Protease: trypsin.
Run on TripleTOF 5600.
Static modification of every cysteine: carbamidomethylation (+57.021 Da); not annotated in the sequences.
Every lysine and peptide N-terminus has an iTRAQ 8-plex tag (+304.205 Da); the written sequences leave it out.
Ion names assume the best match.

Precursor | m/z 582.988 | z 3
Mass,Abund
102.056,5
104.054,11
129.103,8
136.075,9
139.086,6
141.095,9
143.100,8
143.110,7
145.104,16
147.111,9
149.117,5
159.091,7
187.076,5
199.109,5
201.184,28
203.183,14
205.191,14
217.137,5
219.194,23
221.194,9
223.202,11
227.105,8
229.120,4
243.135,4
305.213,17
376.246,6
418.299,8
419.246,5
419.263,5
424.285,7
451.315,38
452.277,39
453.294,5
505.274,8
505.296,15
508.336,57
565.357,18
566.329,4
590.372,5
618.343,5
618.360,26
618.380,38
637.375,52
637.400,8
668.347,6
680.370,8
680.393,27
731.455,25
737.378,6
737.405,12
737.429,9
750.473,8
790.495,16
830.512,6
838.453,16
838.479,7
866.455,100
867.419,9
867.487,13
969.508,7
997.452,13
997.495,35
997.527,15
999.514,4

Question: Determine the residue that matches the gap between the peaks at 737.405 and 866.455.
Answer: That is a gap of 129.050, so it matches glutamate (E) (residue mass 129.043).

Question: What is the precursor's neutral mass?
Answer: 1745.942 Da, which is the difference m/z − 1.00728 multiplied by 3.

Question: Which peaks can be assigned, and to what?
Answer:
imm M 104.054
tag ion 305.213
a1 424.285
y1 451.315
b1 452.277
y2 508.336
b2 565.357
y3 637.375
b3 680.393
b4 737.405
y4 750.473
a5 838.453
b5 866.455
b6 997.495

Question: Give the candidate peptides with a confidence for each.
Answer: FIDGEMIEGK
Estimated confidence: 0.99
Alternatives: none

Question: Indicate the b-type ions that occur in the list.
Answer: b1, b2, b3, b4, b5 and b6.

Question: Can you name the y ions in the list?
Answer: y1, y2, y3 and y4.

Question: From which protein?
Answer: Histone-lysine N-methyltransferase SETD7 (A0ABI7VS31), residues 300 to 309 (not unique: other genes encoding it, 3).